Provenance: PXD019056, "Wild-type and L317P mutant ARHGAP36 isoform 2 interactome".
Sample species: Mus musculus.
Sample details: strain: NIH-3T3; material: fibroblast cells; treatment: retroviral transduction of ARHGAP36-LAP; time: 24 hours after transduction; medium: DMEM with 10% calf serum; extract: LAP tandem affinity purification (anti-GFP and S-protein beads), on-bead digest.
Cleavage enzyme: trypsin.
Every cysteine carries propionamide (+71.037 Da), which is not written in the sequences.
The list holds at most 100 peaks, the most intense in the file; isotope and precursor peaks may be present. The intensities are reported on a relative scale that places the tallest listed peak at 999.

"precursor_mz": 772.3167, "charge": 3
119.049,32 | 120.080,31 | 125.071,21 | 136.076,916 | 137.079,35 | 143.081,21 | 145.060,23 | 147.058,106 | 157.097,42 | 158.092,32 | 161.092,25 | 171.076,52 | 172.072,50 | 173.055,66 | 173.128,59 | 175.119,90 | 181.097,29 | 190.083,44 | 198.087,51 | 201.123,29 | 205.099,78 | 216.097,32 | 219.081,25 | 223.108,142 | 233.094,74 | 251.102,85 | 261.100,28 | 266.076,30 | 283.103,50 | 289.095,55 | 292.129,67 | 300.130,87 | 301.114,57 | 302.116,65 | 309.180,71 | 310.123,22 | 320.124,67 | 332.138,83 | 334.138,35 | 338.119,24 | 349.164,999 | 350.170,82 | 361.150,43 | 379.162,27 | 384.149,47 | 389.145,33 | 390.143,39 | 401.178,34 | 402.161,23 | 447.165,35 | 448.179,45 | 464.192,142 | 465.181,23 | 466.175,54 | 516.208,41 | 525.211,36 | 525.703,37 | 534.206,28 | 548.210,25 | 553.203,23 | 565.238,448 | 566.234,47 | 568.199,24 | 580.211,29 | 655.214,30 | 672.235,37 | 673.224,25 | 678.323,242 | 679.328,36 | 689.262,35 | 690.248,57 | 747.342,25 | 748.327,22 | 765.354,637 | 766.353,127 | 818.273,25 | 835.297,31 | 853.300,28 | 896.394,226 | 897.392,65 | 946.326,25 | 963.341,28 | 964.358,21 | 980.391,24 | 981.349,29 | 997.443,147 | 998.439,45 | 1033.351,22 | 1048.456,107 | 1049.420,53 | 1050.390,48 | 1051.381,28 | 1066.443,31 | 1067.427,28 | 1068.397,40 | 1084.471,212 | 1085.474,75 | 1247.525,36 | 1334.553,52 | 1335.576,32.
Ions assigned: 175.119 (y1); 349.164 (y2); 464.192 (y3); 565.238 (y4); 678.323 (y5); 765.354 (y6); 896.394 (y7); 997.443 (y8); 1084.471 (y9); 173.055 (b2); 301.114 (b3); 402.161 (b4); 516.208 (b5); 690.248 (b6); 1068.397 (b9); 158.092 (y1-NH3); 332.138 (y2-NH3); 447.165 (y3-NH3); 548.210 (y4-NH3); 747.342 (y6-H2O); 748.327 (y6-NH3); 283.103 (b3-H2O); 384.149 (b4-H2O); 672.235 (b6-H2O); 673.224 (b6-NH3); 835.297 (b7-H2O); 1050.390 (b9-H2O); 145.060 (a2); 173.128 (SI-CO internal); 198.087 (TN-H2O internal); 201.123 (SI internal); 205.099 (TM-CO internal); 216.097 (TN internal); 219.081 (MS internal); 223.108 (SY-CO internal); 233.094 (TM internal); 251.102 (SY internal); 261.100 (NC-CO internal); 289.095 (NC internal); 292.129 (YQ internal); 361.150 (YQS-H2O internal); 379.162 (YQS internal); 390.143 (TNC internal); 401.178 (GQTN internal); 466.175 (CYQ internal); 553.203 (TNCY internal); 136.076 (immonium Y); 137.079 (immonium Y iso1); 350.170 (y2 iso1); 679.328 (y5 iso1); 766.353 (y6 iso1); 897.392 (y7 iso1); 998.439 (y8 iso1); 1085.474 (y9 iso1)
Leading candidate: N(deam)GQTNCYQSYSTMSITDCR
Estimated confidence: 0.90
Formula: C92H143N27O37S3 | Calculated mass: 2313.9300 Da | Mass error: -0.8 ppm | Cleavages seen: 15 of 18 | Protein: Ribonuclease pancreatic (RNASE1, P61823) | Residues: 93-111 | Organism: Bos taurus